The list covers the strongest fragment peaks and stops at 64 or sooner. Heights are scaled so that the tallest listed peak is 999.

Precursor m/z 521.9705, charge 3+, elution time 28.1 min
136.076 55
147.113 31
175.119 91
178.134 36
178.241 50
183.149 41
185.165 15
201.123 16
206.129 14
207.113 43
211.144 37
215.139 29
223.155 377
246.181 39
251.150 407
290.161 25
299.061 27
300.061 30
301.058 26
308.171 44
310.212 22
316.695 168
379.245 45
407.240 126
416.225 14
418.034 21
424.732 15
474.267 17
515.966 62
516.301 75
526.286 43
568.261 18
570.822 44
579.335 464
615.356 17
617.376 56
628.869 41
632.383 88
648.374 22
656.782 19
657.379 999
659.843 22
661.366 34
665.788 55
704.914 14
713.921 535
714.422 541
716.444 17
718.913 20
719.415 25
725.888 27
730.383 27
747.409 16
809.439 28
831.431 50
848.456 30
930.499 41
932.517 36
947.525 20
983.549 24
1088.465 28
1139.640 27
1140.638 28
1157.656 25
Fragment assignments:
657.379 → y12++
714.422 → y13++ iso1
713.921 → y13++
579.335 → y10++
251.150 → b2
223.155 → a2
316.695 → y5++
407.240 → b4
175.119 → y1
632.383 → y5
516.301 → parent-H2O+++ iso1
515.966 → parent-H2O+++
617.376 → b6
831.431 → y7-NH3
379.245 → a4
570.822 → y10-NH3++
308.171 → b3
526.286 → int PIVTD
930.499 → y8-NH3
183.149 → int PI-CO
628.869 → y11++
211.144 → int PI
932.517 → b9
848.456 → y7
215.139 → int TL
1140.638 → y10-NH3
730.383 → y6-NH3
1157.656 → y10
290.161 → b3-H2O
648.374 → y12-H2O++
310.212 → int VPI
947.525 → y8
615.356 → y5-NH3
474.267 → y8++
716.444 → b7
747.409 → y6
201.123 → int VT
424.732 → y7++
704.914 → y13-H2O++
Sequence: HLGVPIVTDSTLRR 0.99
Mods: none | Elemental formula: C68H118N22O20 | Explained intensity: 87% | Bond coverage: 9 of 13 | Source protein: Syntaxin-binding protein 1 (STXBP1, P61764) | Residues: 445-458 | Organism: Homo sapiens | Measured neutral mass: 1562.890 Da | Order taken from the database: P5-I6, S10-R13

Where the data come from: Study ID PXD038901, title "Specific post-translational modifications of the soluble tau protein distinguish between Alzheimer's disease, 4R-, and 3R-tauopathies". Material from Homo sapiens was analysed. Conditions of this sample: material: post mortem brain cortex. Enzyme used for proteolysis: trypsin. Fragmentation by HCD; spectra measured on Orbitrap Fusion Lumos.